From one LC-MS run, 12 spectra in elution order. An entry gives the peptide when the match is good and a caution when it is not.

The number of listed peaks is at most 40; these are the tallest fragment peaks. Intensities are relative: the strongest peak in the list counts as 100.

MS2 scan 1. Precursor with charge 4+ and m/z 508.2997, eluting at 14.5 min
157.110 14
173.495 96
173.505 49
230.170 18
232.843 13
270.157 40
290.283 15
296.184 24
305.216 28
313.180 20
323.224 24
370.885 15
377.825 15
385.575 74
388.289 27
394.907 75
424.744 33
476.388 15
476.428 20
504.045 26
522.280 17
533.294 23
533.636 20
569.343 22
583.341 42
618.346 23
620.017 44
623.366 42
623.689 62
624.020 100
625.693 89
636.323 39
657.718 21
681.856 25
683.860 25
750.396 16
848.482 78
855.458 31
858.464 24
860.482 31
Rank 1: RRPENPK[TMTpro]PQDGK[TMTpro], low
Annotation:
157.110	b2^2+
270.157	b4^2+
296.184	b2-NH3
305.216	tag ion
394.907	b7^3+
424.744	y5^2+
504.045	precursor-NH3^4+
522.280	b4-NH3
583.341	b7-NH3^2+
623.366	y3
636.323	b5-NH3
750.396	b6
848.482	y5

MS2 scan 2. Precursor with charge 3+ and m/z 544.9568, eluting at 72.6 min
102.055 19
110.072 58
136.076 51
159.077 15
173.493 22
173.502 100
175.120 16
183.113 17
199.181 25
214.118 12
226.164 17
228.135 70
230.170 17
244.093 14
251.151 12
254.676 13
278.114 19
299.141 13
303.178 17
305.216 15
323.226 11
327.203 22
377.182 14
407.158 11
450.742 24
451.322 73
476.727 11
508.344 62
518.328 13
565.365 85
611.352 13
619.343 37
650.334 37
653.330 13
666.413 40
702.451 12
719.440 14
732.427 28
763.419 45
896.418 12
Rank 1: INVYYNEATGGK[TMTpro], high
Annotation:
102.055	imm E
136.076	imm Y
159.077	internal-TG
214.118	internal-NV
226.164	y1^2+
228.135	b2
244.093	internal-NE
254.676	y2^2+
278.114	internal-YN
305.216	tag ion
327.203	b3
377.182	internal-NVY
407.158	internal-YNE
451.322	y1
508.344	y2
565.365	y3
653.330	b5
666.413	y4
719.440	y5-H2O
896.418	b7

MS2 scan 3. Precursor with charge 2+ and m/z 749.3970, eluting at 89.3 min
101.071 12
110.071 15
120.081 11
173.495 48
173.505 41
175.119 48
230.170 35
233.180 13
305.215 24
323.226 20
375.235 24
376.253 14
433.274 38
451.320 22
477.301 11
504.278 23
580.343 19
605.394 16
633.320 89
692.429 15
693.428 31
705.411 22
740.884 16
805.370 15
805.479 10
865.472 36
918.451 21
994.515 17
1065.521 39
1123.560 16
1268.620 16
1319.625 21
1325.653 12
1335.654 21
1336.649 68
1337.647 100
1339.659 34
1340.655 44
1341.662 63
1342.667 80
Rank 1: [TMTpro]-QFLGDEETVR, high
Annotation:
101.071	imm Q
120.081	imm F
175.119	y1
305.215	tag ion
375.235	y3
433.274	b1
504.278	y4
580.343	b2
633.320	y5
693.428	b3
740.884	precursor-NH3^2+
805.370	y7
865.472	b5
918.451	y8
994.515	b6
1065.521	y9
1123.560	b7

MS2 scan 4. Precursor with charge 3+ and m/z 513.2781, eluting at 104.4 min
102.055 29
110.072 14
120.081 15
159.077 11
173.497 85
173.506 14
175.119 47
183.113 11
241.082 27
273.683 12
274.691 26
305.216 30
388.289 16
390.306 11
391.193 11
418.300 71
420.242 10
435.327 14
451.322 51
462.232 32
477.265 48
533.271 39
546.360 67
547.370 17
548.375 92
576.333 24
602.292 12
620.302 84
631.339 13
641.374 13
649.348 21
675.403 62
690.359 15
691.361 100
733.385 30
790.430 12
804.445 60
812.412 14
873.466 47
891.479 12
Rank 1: [TMTpro]-LQEELSAATDR at M+1, high
Annotation:
102.055	imm E
175.119	y1
305.216	tag ion
390.306	a1
391.193	y3
418.300	b1
462.232	y4
533.271	y5
546.360	b2
602.292	y6-H2O
620.302	y6
675.403	b3
733.385	y7
804.445	b4

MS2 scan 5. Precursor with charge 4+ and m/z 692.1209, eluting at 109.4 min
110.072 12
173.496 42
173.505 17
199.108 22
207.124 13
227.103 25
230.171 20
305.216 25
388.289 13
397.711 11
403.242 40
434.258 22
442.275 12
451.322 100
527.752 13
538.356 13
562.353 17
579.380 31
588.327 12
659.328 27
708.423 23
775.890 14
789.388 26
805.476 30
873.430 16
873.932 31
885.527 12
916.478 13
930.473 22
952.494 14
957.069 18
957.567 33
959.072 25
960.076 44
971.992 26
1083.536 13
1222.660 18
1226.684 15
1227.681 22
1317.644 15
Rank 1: [TMTpro]-ESTATGTMPHPYPALTPEQK[TMTpro] at M+1, high
Annotation:
110.072	imm H
199.108	internal-TP
227.103	internal-PE
305.216	tag ion
403.242	y4^2+
434.258	b1
451.322	y1
562.353	y2-NH3
579.380	y2
659.328	b10^2+
708.423	y3
789.388	b12^2+
805.476	y4
873.430	b14^2+
873.932	b14^2+ 13C
952.494	b7
1083.536	b8
1317.644	b10

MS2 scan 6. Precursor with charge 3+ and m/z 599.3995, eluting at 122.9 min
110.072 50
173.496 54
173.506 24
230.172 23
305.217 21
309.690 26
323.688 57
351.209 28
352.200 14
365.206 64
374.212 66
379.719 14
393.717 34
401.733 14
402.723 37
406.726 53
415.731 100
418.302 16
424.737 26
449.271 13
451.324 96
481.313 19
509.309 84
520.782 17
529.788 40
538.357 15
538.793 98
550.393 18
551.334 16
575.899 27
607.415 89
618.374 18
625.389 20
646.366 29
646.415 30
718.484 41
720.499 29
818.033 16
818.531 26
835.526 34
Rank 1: [TMTpro]-ILN[Deamidated]K[TMTpro]PGLK[TMTpro], low / [TMTpro]-LLN[Deamidated]K[TMTpro]PGLK[TMTpro], very low
The sequence fits with Ile and with Leu.
Annotation, assuming the first:
305.217	tag ion
418.302	b1
451.324	y1
575.899	y5^2+
646.415	b3
718.484	y4

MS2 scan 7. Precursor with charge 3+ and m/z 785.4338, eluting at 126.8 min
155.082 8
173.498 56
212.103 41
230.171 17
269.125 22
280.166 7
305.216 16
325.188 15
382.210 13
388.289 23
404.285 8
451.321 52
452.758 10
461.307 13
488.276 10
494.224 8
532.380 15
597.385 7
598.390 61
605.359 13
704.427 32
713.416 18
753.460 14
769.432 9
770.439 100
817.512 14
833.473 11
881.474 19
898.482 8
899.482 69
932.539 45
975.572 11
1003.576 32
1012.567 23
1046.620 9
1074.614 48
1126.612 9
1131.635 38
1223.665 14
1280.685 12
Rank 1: VK[TMTpro]GDLDAAGPNLEGDFK[TMTpro], high
Annotation:
155.082	internal-GP
212.103	internal-PN
269.125	internal-GPN
305.216	tag ion
325.188	internal-PNL
382.210	internal-GPNL
451.321	y1
532.380	b2
598.390	y2
605.359	internal-K[TMTpro]GD
704.427	b4
713.416	y3
770.439	y4
817.512	b5
881.474	y5-H2O
899.482	y5
932.539	b6
1003.576	b7
1012.567	y6
1046.620	a8
1074.614	b8
1126.612	y7
1131.635	b9
1223.665	y8
1280.685	y9

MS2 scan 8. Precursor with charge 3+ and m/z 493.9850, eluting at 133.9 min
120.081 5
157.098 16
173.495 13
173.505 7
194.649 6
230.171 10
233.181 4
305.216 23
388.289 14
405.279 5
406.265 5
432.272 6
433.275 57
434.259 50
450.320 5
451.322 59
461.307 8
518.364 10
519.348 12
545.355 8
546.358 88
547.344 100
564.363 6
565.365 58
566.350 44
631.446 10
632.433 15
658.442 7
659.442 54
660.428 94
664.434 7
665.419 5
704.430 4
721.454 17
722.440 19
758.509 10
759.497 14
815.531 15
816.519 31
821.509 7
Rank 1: [TMTpro]-QLIVGVN[Deamidated]K[TMTpro], medium / [TMTpro]-Q[Deamidated]LIVGVNK[TMTpro], very low
The fragments leave the site open.
Annotation, assuming the first:
157.098	internal-VG
305.216	tag ion
405.279	a1
433.275	b1
451.322	y1
518.364	a2
546.358	b2
566.350	y2
631.446	a3
659.442	b3
665.419	y3
704.430	y4-H2O
722.440	y4
758.509	b4
815.531	b5
821.509	y5

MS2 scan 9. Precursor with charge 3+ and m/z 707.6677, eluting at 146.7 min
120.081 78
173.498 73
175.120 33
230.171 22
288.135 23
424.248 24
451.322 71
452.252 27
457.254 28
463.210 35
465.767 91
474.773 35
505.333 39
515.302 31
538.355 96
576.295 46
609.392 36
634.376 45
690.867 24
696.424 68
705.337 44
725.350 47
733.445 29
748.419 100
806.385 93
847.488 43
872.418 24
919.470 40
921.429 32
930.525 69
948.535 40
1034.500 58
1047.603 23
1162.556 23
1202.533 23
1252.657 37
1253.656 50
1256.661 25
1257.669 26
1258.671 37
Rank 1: [TMTpro]-M[Oxidation]TN[Deamidated]GFSGADLTEIC[Carbamidomethyl]QR, fairly high
Annotation:
120.081	imm F
175.120	y1
452.252	b1
463.210	y3
576.295	y4
705.337	y5
725.350	b4
806.385	y6
872.418	b5
919.470	y7
1034.500	y8
1162.556	y10
1202.533	b9

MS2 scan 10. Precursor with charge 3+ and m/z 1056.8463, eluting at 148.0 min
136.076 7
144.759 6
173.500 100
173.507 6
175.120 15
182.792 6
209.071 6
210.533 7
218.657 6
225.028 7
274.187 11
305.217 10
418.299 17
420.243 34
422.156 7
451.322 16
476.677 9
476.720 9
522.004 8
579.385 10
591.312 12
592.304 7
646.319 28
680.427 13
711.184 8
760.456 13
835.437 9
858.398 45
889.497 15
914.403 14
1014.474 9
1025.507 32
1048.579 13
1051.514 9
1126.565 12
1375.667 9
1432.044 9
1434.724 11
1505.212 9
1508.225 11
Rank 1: [TMTpro]-N[Deamidated]GNYC[Carbamidomethyl]VLQMDQSYK[TMTpro]PDENEVR, fairly high
Annotation:
136.076	imm Y
175.120	y1
274.187	y2
305.217	tag ion
420.243	b1
591.312	b3
646.319	y5
858.398	y7
914.403	b5
1126.565	b7

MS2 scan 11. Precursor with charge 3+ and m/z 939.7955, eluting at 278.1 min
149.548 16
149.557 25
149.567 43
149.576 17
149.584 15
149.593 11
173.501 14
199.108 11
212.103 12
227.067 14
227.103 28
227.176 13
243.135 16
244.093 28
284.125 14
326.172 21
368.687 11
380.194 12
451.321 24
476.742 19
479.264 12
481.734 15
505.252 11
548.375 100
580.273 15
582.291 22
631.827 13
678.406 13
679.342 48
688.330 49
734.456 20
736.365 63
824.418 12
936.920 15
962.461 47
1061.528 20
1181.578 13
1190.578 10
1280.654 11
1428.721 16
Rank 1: [TMTpro]-DC[Carbamidomethyl]VGPEVENAC[Carbamidomethyl]ANPAAGTVILLEN, fairly high
Annotation:
244.093	y2-H2O
284.125	internal-GPE
326.172	internal-PEV
580.273	b2
679.342	b3
736.365	b4
962.461	b6
1061.528	b7
1190.578	b8

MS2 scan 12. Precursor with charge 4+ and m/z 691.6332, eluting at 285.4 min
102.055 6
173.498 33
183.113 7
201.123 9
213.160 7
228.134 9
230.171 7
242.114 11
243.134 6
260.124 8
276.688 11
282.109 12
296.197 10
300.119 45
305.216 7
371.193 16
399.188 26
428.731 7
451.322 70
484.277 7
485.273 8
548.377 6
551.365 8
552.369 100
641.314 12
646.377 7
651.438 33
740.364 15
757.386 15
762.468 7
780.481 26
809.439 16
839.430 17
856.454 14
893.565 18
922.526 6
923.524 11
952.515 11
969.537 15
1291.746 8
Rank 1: LNSNTQVVLLSATMPSDVLEVTK[TMTpro], fairly high
Annotation:
102.055	imm E
183.113	internal-LS-H2O
201.123	internal-LS
213.160	internal-VL
228.134	b2
242.114	internal-SAT-H2O
243.134	internal-LE
260.124	internal-SAT
276.688	y2^2+
282.109	internal-PSD-H2O
300.119	internal-PSD
305.216	tag ion
399.188	internal-PSDV
451.322	y1
552.369	y2
641.314	internal-PSDVLE
646.377	y9^2+
651.438	y3
740.364	b7-NH3
757.386	b7
762.468	y4-H2O
780.481	y4
839.430	b8-NH3
856.454	b8
893.565	y5
952.515	b9-NH3
969.537	b9
1291.746	y9

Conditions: Organism: Mus musculus. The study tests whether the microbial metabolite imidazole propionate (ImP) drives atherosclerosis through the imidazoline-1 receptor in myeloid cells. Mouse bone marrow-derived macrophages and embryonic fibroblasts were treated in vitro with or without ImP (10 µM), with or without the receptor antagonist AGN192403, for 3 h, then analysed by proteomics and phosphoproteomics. Protein cleavage by trypsin. MS instrument: Orbitrap Fusion | fragmentation: HCD.